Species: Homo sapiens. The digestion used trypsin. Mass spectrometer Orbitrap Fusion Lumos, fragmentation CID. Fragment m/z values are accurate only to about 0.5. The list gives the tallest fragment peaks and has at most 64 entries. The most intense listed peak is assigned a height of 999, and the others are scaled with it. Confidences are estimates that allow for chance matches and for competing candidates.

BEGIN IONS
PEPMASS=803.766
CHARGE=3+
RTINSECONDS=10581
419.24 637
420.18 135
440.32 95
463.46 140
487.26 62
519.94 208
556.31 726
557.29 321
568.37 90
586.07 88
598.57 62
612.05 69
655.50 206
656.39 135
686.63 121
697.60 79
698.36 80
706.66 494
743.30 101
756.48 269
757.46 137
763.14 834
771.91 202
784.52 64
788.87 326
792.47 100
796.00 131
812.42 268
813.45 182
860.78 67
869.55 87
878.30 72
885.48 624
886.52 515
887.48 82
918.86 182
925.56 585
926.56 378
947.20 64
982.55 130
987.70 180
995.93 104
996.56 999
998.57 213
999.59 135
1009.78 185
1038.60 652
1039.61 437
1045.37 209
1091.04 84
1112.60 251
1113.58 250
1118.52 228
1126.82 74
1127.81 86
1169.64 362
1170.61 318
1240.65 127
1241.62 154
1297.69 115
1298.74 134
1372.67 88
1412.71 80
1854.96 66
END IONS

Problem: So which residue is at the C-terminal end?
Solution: R (arginine).

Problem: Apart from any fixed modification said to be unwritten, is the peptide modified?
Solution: Yes, it bears a TMT 6/10/11-plex tag on the N-terminus.

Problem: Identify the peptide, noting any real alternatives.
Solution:
1. (tmt)-PLQEDILMQNIETVHPFR (very high)

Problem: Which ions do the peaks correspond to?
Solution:
m/z 419.24: y(3)
m/z 556.31: y(4)
m/z 655.50: y(5)
m/z 756.48: y(6)
m/z 885.48: y(7)
m/z 998.57: y(8)
m/z 1112.60: y(9)
m/z 1240.65: y(10)
m/z 686.63: y(11)^2
m/z 743.30: y(12)^2
m/z 440.32: b(2)
m/z 568.37: b(3)
m/z 812.42: b(5)
m/z 925.56: b(6)
m/z 463.46: b(6)^2
m/z 1038.60: b(7)
m/z 519.94: b(7)^2
m/z 1169.64: b(8)
m/z 1297.69: b(9)
m/z 706.66: b(10)^2
m/z 763.14: b(11)^2
m/z 878.30: b(13)^2
m/z 995.93: b(15)^2
m/z 1118.52: b(17)^2
m/z 612.05: y(10)-18^2
m/z 784.52: a(5)
m/z 420.18: y(3) iso1
m/z 557.29: y(4) iso1
m/z 757.46: y(6) iso1
m/z 813.45: b(5) iso1
m/z 926.56: b(6) iso1
m/z 999.59: y(8) iso1
m/z 1039.61: b(7) iso1
m/z 1170.61: b(8) iso1